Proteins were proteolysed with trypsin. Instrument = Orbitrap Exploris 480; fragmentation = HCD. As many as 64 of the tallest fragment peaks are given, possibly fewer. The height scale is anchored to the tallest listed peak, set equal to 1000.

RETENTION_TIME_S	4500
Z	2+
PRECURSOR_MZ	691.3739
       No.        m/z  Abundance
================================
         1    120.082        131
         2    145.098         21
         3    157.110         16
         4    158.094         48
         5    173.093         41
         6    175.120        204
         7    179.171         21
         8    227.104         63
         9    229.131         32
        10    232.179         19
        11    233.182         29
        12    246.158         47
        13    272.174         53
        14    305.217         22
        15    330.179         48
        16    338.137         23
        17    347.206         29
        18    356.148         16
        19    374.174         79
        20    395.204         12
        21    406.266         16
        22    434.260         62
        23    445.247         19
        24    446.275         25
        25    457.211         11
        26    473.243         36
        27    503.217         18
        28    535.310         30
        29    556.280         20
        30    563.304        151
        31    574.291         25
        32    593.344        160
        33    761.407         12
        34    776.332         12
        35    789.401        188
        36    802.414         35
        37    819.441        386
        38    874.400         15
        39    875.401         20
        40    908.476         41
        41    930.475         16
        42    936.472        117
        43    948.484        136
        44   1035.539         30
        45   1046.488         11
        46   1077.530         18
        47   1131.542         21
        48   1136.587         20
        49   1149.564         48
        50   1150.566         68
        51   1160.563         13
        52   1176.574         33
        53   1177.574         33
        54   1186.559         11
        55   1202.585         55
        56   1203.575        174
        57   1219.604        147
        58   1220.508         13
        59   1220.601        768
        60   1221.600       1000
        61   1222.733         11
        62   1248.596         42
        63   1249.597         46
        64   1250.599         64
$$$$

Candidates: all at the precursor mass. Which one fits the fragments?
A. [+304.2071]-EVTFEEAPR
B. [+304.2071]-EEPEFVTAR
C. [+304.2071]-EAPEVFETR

B

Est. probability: 0.99
Fragment annotation: 175.120 [y1]; 246.158 [y2]; 347.206 [y3]; 446.275 [y4]; 593.344 [y5]; 819.441 [y7]; 948.484 [y8]; 434.260 [b1]; 563.304 [b2]; 789.401 [b4]; 936.472 [b5]; 1035.539 [b6]; 1136.587 [b7]; 157.110 [y1-H2O]; 158.094 [y1-NH3]; 229.131 [y2-NH3]; 330.179 [y3-NH3]; 802.414 [y7-NH3]; 930.475 [y8-H2O]; 406.266 [a1]; 535.310 [a2]; 761.407 [a4]; 908.476 [a5]; 338.137 [internal-EPE-H2O]; 356.148 [internal-EPE]; 374.174 [internal-PEF]; 473.243 [internal-PEFV]; 503.217 [internal-EPEF]; 574.291 [internal-PEFVT]; 120.082 [imm. F]; 305.217 [cleaved tag]